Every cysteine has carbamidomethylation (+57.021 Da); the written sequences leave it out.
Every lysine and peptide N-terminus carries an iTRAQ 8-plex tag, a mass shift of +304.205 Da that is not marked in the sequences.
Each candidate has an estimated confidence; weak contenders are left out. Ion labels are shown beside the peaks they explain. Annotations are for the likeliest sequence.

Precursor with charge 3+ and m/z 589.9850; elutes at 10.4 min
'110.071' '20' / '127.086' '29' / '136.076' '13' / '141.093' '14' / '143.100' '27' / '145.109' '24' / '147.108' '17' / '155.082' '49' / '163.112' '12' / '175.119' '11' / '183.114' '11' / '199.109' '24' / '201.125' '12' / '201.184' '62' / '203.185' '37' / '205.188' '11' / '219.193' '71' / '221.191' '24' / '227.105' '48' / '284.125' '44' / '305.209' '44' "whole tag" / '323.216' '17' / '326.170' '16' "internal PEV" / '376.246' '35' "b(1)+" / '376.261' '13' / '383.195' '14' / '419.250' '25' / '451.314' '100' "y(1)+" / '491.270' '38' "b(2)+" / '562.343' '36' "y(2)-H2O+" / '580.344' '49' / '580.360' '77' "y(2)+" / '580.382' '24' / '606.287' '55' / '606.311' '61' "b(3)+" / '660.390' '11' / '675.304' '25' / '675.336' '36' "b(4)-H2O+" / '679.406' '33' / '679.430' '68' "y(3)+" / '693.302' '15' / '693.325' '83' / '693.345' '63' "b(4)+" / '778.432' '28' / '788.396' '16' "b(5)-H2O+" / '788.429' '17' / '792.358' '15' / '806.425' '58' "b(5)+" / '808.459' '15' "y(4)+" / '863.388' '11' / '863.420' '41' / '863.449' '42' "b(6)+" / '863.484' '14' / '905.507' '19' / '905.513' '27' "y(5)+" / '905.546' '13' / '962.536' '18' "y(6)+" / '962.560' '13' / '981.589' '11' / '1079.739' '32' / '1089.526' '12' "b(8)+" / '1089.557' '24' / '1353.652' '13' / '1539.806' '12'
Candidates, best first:
#1 ADDSIGPEVEK (99%)
Modified residues: only the fixed ones
Monoisotopic mass: 1766.9512 Da
Error: -10.2 ppm
Cleavages seen: 10 of 10

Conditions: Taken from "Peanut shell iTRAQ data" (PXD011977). The sample was sourced from Arachis hypogaea. Enzymatic digestion was performed using trypsin. MS used: TripleTOF 5600.